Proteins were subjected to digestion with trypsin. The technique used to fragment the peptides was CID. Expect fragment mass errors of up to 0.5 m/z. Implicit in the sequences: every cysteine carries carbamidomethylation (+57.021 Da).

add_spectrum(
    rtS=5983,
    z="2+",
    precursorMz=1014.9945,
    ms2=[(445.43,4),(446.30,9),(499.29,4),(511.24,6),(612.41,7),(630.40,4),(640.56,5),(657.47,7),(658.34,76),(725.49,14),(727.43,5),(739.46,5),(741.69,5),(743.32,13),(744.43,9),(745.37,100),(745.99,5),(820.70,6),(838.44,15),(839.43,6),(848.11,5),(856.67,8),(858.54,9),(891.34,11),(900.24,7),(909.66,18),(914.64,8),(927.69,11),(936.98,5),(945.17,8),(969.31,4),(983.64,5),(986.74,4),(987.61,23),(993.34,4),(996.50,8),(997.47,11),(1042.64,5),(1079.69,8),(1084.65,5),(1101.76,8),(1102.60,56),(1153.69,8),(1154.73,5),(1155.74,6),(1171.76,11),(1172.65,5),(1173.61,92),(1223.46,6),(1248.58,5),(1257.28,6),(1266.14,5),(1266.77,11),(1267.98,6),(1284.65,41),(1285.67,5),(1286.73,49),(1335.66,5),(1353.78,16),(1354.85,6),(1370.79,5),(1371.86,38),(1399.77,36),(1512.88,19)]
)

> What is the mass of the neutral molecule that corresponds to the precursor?
Take the m/z, subtract 1.00728, multiply what remains by 2, and you get 2027.974 Da.

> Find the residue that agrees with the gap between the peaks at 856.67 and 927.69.
Subtraction gives 71.02, which matches the residue mass of alanine (A) (71.04).

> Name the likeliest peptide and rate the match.
TETGQILLADEISPDTCR(+10.01), 0.99

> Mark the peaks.
446.30 -> y3, 499.29 -> b5-H2O, 612.41 -> b6-H2O, 630.40 -> b6, 658.34 -> y5, 725.49 -> b7-H2O, 727.43 -> y6-H2O, 743.32 -> b7, 745.37 -> y6, 838.44 -> b8-H2O, 839.43 -> b8-H2O M+1, 856.67 -> b8, 858.54 -> y7, 891.34 -> y16-H2O 2+, 900.24 -> y16 2+, 909.66 -> b9-H2O, 927.69 -> b9, 987.61 -> y8, 1042.64 -> b10, 1084.65 -> y9-H2O, 1102.60 -> y9, 1153.69 -> b11-H2O, 1155.74 -> y10-H2O, 1171.76 -> b11, 1172.65 -> b11 M+1, 1173.61 -> y10, 1266.77 -> b12-H2O, 1284.65 -> b12, 1285.67 -> b12 M+1, 1286.73 -> y11, 1353.78 -> b13-H2O, 1371.86 -> b13, 1399.77 -> y12, 1512.88 -> y13

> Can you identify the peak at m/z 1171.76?
The signal at m/z 1171.76 corresponds to b11, namely the first 11 residues (TETGQILLADE), charge 1+.